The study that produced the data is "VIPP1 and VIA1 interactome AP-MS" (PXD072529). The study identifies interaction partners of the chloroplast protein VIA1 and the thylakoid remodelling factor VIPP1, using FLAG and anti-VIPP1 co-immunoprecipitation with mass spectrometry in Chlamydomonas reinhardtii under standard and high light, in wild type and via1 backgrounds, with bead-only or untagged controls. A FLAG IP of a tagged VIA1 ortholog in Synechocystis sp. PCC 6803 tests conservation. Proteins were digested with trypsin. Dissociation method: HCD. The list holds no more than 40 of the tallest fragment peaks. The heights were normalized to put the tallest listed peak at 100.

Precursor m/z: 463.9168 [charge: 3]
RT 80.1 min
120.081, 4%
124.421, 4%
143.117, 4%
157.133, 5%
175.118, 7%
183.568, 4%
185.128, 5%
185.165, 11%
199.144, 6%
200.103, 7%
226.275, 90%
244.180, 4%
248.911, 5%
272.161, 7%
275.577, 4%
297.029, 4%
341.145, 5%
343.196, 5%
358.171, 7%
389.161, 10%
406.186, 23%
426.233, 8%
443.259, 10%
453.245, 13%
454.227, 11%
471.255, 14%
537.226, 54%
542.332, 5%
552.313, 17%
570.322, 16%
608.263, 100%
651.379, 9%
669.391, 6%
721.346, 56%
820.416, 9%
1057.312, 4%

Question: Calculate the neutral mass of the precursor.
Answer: 1388.729 Da [(m/z − 1.00728) × 3].

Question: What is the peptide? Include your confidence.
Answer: QATGIVVLAMC[+57.0215]AR, 99%

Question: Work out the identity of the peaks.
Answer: 175.118 (y1); 406.186 (y3); 537.226 (y4); 608.263 (y5); 721.346 (y6); 820.416 (y7); 200.103 (b2); 358.171 (b4); 471.255 (b5); 570.322 (b6); 669.391 (b7); 389.161 (y3-NH3); 341.145 (b4-NH3); 453.245 (b5-H2O); 454.227 (b5-NH3); 552.313 (b6-H2O); 651.379 (b7-H2O); 443.259 (a5); 542.332 (a6); 157.133 (internal-LA-CO); 185.128 (internal-LA); 199.144 (internal-VV); 272.161 (internal-TGI); 343.196 (internal-ATGI)

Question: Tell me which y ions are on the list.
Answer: y1, y3, y4, y5, y6 and y7.

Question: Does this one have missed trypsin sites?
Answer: It has none.